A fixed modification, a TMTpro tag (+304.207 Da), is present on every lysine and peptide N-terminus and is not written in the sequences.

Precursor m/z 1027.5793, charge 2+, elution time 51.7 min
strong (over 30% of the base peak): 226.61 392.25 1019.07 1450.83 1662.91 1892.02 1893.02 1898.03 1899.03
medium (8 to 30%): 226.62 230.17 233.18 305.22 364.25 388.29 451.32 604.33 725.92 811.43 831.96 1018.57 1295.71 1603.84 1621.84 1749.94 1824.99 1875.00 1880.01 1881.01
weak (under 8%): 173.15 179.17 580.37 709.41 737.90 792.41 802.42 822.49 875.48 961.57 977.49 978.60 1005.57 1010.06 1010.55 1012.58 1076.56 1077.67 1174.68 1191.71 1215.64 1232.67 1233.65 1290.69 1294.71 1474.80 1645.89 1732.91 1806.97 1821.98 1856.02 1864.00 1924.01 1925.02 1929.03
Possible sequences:
#1 SPDSTANVRIEEK (0.99)
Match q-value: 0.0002 | Taxon: Mus musculus | Measured neutral mass: 2053.144 Da
What each peak is: y1 451.32; y2 580.37; y3 709.41; y4 822.49; y5 978.60; y6 1077.67; y7 1191.71; y10 1450.83; y10²⁺ 725.92; y12 1662.91; y12²⁺ 831.96; b1 392.25; b3 604.33; b5 792.41; b7 977.49; b8 1076.56; b9 1232.67; b11 1474.80; b11²⁺ 737.90; b12 1603.84; b12²⁺ 802.42; y5-NH3 961.57; y7-NH3 1174.68; y12-NH3 1645.89; b9-NH3 1215.64; a1 364.25; p-H2O²⁺ 1018.57; p-NH3²⁺ 1019.07; intact tag 305.22

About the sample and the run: Organism: Mus musculus. The study examines how protein solubility changes in mouse neocortex during aging, profiling the insoluble proteome (insolubilome) as a readout of proteostasis. Neocortex tissue fractions from mice of different ages were labelled with 18-plex TMT, pooled and fractionated, so every run contains all conditions. The sample was digested using trypsin. Fragmentation was carried out by HCD, with Orbitrap Exploris 480 as the instrument.